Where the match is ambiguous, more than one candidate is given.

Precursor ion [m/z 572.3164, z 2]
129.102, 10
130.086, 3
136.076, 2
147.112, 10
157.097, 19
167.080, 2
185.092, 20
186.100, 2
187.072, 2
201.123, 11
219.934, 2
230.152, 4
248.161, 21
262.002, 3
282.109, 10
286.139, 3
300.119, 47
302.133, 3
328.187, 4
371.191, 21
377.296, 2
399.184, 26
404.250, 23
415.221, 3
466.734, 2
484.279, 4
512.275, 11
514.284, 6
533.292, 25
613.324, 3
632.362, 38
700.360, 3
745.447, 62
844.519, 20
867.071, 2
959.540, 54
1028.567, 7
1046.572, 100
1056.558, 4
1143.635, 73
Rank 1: PSDVLVEGVTK
Certainty: 0.99
Modifications: none
Mass error: -0.0 ppm
Explained intensity: 84%
Species: Trichoplusia ni
Order not shown by the fragments: G8-V9
Fragment annotation: [(147.112, "y1+"), (248.161, "y2+"), (404.250, "y4+"), (533.292, "y5+"), (632.362, "y6+"), (745.447, "y7+"), (844.519, "y8+"), (959.540, "y9+"), (1046.572, "y10+"), (185.092, "b2+"), (300.119, "b3+"), (399.184, "b4+"), (512.275, "b5+"), (129.102, "y1-H2O+"), (130.086, "y1-NH3+"), (230.152, "y2-H2O+"), (1028.567, "y10-H2O+"), (167.080, "b2-H2O+"), (282.109, "b3-H2O+"), (157.097, "a2+"), (371.191, "a4+"), (484.279, "a5+"), (187.072, "internal EG"), (201.123, "internal VT"), (286.139, "internal VEG"), (302.133, "internal SDV"), (328.187, "internal DVL"), (415.221, "internal SDVL")]

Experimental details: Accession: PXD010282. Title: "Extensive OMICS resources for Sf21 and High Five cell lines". Species listed for the study: Spodoptera frugiperda and Trichoplusia ni. Recorded for this sample: strain: High Five; material: cells; extract: tryptic peptides, high pH reversed-phase prefractionated; method: MaxQuant Andromeda peak list, HCD FTMS. The digesting enzyme was trypsin. Peaks come from MaxQuant's processed lists, in which most multiply charged fragments are given as 1+.